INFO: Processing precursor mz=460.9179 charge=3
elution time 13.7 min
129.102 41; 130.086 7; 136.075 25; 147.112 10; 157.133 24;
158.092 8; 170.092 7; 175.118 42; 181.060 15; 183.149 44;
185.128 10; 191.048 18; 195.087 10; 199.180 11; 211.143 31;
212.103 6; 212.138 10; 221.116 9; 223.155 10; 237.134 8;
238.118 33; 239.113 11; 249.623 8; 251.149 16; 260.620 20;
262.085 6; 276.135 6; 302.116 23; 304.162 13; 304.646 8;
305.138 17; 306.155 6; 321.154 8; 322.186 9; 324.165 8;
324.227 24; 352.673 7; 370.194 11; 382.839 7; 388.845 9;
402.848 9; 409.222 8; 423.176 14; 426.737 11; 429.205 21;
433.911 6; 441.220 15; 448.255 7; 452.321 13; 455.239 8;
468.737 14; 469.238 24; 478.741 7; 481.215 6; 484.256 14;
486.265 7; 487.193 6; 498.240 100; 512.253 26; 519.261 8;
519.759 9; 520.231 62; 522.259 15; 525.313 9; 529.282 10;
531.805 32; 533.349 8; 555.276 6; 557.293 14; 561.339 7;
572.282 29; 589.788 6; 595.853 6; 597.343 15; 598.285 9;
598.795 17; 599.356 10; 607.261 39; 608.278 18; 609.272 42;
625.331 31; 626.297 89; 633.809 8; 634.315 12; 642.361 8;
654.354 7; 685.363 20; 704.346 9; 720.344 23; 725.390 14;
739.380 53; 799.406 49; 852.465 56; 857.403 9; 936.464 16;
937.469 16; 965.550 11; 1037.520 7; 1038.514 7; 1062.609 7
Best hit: (carb)-M(ox)KPILLQGHER [0.99]
Monoisotopic mass: 1379.7344 Da; Explained intensity: 41%; Backbone bonds with an ion: 10 of 10; Protein's organism: Homo sapiens
Fragment assignments:
mz,ion
158.092,y1-NH3
175.118,y1
191.048,b1
221.116,y3++
249.623,y4++
302.116,b2-NH3
304.162,y2
304.646,y5-H2O++
305.138,y5-NH3++
324.227,int. PIL
370.194,y6++
426.737,y7++
441.220,y3
452.321,int. KPIL
455.239,precursor-NH3+++
481.215,y4-NH3
498.240,y4
512.253,b4-NH3
529.282,b4
531.805,y9++
595.853,y10++
609.272,y5-NH3
625.331,b5-NH3
626.297,y5
642.361,b5
739.380,y6
852.465,y7
965.550,y8
1062.609,y9

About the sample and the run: Sample: Homo sapiens. Sample details: run type: fraction series; strain: HEK293; material: cells; dose: 1 mg peptide; fraction: 06. Protease used: trypsin. The spectra were recorded with HCD fragmentation.